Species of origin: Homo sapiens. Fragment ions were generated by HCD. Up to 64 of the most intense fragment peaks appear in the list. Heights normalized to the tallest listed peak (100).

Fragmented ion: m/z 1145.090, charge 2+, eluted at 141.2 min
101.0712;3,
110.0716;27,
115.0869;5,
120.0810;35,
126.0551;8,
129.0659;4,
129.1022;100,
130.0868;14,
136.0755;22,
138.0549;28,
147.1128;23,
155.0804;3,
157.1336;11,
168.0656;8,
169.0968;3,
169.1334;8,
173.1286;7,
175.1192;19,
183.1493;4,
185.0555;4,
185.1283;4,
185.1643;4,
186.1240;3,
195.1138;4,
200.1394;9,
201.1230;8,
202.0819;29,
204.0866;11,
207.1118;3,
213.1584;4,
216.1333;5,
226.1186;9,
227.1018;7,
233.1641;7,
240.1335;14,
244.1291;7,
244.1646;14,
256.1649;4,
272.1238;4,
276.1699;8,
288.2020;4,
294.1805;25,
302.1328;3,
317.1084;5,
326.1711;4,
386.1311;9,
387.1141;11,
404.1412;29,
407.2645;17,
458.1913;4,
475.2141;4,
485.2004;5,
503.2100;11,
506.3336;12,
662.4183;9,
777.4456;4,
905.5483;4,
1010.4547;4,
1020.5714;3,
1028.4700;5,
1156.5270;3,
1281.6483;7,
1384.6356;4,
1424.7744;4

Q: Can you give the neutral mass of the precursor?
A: (m/z − 1.00728) × 2 = 2288.165 Da.

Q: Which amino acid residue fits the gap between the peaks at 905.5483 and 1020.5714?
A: Difference 115.0231, in line with aspartate (D) (residue mass 115.0269).

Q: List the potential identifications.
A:
1) SNSDVFSKYQLDKDGVVLFK | confident, 99%

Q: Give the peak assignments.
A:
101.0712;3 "Q immonium",
110.0716;27 "?",
115.0869;5 "?",
120.0810;35 "F immonium",
126.0551;8 "?",
129.0659;4 "?",
129.1022;100 "y1-H2O",
130.0868;14 "y1-NH3",
136.0755;22 "Y immonium",
138.0549;28 "?",
147.1128;23 "y1",
155.0804;3 "?",
157.1336;11 "?",
168.0656;8 "?",
169.0968;3 "?",
169.1334;8 "?",
173.1286;7 "?",
175.1192;19 "?",
183.1493;4 "?",
185.0555;4 "b2-NH3",
185.1283;4 "?",
185.1643;4 "int. VL-CO",
186.1240;3 "?",
195.1138;4 "?",
200.1394;9 "?",
201.1230;8 "?",
202.0819;29 "b2",
204.0866;11 "?",
207.1118;3 "?",
213.1584;4 "int. VL",
216.1333;5 "int. SK",
226.1186;9 "?",
227.1018;7 "?",
233.1641;7 "?",
240.1335;14 "?",
244.1291;7 "int. DK",
244.1646;14 "?",
256.1649;4 "int. GVV",
272.1238;4 "int. DGV",
276.1699;8 "y2-H2O",
288.2020;4 "?",
294.1805;25 "y2",
302.1328;3 "int. SDV",
317.1084;5 "int. NSD",
326.1711;4 "?",
386.1311;9 "b4-H2O",
387.1141;11 "b4-NH3",
404.1412;29 "b4",
407.2645;17 "y3",
458.1913;4 "?",
475.2141;4 "a5",
485.2004;5 "b5-H2O",
503.2100;11 "b5",
506.3336;12 "y4",
662.4183;9 "y6",
777.4456;4 "y7",
905.5483;4 "y8",
1010.4547;4 "b9-H2O",
1020.5714;3 "y9",
1028.4700;5 "b9",
1156.5270;3 "b10",
1281.6483;7 "?",
1384.6356;4 "b12",
1424.7744;4 "y12"

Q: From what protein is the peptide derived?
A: Protein disulfide-isomerase (P4HB, P07237), residues 188 to 207.

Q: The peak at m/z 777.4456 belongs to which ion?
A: The peak at m/z 777.4456 belongs to y7, i.e. the last 7 residues (DGVVLFK), charge 1+.

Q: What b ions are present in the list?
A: b2, b4, b5, b9, b10 and b12.